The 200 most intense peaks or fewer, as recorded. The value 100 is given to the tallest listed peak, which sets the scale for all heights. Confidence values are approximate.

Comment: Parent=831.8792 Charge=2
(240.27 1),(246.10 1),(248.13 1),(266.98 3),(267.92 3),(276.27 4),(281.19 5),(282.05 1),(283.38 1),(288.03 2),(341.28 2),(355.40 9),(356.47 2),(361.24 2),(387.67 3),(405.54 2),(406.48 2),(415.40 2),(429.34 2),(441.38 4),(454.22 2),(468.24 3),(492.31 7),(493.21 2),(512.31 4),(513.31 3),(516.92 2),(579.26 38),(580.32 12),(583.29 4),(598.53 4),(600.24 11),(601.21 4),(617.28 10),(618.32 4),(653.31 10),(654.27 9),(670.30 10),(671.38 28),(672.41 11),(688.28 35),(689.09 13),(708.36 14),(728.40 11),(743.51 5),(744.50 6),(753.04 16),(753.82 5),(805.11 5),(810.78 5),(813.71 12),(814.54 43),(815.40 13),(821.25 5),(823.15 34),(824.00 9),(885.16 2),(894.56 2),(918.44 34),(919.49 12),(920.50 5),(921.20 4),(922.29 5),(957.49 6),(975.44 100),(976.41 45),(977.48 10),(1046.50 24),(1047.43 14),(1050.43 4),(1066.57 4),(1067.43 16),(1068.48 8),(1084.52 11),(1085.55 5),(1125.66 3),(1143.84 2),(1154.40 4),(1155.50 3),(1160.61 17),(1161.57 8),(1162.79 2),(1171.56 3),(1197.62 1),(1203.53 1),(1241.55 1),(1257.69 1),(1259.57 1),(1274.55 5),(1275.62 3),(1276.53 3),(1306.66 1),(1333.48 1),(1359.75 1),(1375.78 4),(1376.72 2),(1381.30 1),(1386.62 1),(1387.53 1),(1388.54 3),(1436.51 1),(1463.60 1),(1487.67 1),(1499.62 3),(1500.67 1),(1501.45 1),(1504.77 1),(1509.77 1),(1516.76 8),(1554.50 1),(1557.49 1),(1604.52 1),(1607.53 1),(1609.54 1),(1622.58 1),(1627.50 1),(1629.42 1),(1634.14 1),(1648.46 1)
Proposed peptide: SAETNNAGPLESSEEK (confidence 0.99)
Modifications: none | Calculated monoisotopic mass: 1661.7380 Da | Error: +3.5 ppm | Share of listed intensity explained: 71% | Cleavages seen: 13 of 15 | Neutral mass: 1661.744 Da
Ion assignments: 276.27 y2; 492.31 y4; 579.26 y5; 708.36 y6; 821.25 y7; 918.44 y8; 975.44 y9; 1046.50 y10; 1160.61 y11; 1274.55 y12; 1375.78 y13; 753.04 y14++; 288.03 b3; 617.28 b6; 688.28 b7; 1084.52 b11; 1171.56 b12; 1516.76 b15; 957.49 y9-H2O; 600.24 b6-NH3; 670.30 b7-H2O; 671.38 b7-NH3; 728.40 b8-NH3; 1066.57 b11-H2O; 1067.43 b11-NH3; 1154.40 b12-NH3; 1499.62 b15-NH3; 823.15 precursor-H2O++; 493.21 y4 M+1; 580.32 y5 M+1; 601.21 b6-NH3 M+1; 618.32 b6 M+1; 672.41 b7-NH3 M+1; 689.09 b7 M+1; 919.49 y8 M+1; 976.41 y9 M+1; 1047.43 y10 M+1; 1068.48 b11-NH3 M+1; 1085.55 b11 M+1; 1155.50 b12-NH3 M+1; 1161.57 y11 M+1; 1275.62 y12 M+1; 1376.72 y13 M+1; 1500.67 b15-NH3 M+1

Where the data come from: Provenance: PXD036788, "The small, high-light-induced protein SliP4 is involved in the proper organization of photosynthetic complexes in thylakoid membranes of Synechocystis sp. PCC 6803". Source organism: Synechocystis sp. PCC 6803. enzyme=trypsin. Instrument used: LTQ Orbitrap Velos. Low-resolution MS/MS; allow 0.5 m/z on fragment masses.